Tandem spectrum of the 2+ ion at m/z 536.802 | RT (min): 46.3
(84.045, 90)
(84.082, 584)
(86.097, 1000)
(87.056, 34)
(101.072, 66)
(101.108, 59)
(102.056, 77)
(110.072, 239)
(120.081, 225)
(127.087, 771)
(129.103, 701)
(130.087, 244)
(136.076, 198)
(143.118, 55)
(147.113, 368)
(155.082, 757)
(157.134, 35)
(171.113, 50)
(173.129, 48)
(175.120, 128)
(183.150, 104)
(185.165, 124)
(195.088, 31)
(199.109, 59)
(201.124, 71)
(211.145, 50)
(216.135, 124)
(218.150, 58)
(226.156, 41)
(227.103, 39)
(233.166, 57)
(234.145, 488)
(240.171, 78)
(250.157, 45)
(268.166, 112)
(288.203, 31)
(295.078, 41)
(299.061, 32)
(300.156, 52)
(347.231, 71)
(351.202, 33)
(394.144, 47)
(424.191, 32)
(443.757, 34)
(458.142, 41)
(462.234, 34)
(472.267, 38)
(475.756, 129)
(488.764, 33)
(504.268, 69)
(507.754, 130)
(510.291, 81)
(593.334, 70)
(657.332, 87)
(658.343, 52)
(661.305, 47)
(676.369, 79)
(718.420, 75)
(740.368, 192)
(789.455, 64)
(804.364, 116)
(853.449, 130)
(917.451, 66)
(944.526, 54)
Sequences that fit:
#1 KPEPLDFVK [0.45]
#2 other [0.55]
Observed mass: 1071.589 Da
Explained peaks: 84.05: Imm-E-H2O; 84.08: Imm-K-NH3; 86.10: Imm-L/I; 101.11: a1; 102.06: Imm-E; 120.08: Imm-F; 129.10: y1-H2O; 130.09: y1-NH3; 147.11: y1; 226.16: b2; 351.20: y6-NH3++; 718.42: y6; 944.53: y8
Probable second peptide in the scan: GPLM[Oxidation]M[Oxidation]YISK [z=2] - 155.08: b2; 234.15: y2; 268.17: b3; 347.23: y3; 510.29: y4; 657.33: y5; 804.36: y6; 917.45: y7

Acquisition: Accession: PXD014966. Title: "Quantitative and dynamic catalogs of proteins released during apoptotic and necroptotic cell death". The biological source of the sample is Homo sapiens. The sample: treatment: vehicle (DMSO); time: 7 h; method: label-free. Protein digestion was performed with trypsin. The peptide ions were fragmented by HCD.